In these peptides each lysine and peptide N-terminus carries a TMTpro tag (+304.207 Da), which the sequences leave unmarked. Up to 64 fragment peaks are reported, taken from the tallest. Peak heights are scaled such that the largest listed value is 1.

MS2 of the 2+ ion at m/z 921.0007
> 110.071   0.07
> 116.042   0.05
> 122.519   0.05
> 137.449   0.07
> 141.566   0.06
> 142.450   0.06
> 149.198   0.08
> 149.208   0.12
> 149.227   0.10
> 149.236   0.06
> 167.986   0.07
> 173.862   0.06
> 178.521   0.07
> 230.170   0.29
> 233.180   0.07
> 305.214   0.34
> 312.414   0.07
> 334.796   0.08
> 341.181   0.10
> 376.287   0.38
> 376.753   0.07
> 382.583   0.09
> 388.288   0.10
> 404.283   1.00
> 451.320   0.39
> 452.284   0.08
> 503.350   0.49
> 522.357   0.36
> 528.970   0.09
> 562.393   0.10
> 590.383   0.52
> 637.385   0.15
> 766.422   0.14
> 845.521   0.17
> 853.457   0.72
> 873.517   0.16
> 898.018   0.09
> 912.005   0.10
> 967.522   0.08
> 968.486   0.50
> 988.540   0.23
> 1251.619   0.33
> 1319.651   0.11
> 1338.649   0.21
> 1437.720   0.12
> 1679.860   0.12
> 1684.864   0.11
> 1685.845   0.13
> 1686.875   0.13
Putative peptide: VVSPWN[Deamidated]SEDAK (prob. 0.99)
PTMs: deamidation on N6; Taxon: Mus musculus
Peak assignments: 404.28: b1, 853.46: y5, 590.38: b3, 968.49: y6, 503.35: b2, 451.32: y1, 376.29: a1, 522.36: y2, 305.21: whole tag, 1251.62: y8, 988.54: b6, 1338.65: y9, 845.52: a5, 873.52: b5, 637.39: y3, 766.42: y4, 1437.72: y10, 1319.65: b9, 562.39: a3

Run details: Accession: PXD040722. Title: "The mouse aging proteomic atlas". The sample was taken from Mus musculus. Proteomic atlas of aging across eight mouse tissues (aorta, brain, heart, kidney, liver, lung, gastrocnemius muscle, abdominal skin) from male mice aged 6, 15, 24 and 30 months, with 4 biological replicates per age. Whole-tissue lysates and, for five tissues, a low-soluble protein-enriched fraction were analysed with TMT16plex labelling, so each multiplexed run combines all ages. The sample: strain: C57BL/6J; genotype: wild type; mixed in run: ages 6, 15, 24 and 30 months. The peptides result from digestion with trypsin. Source instrument: Orbitrap Fusion Lumos.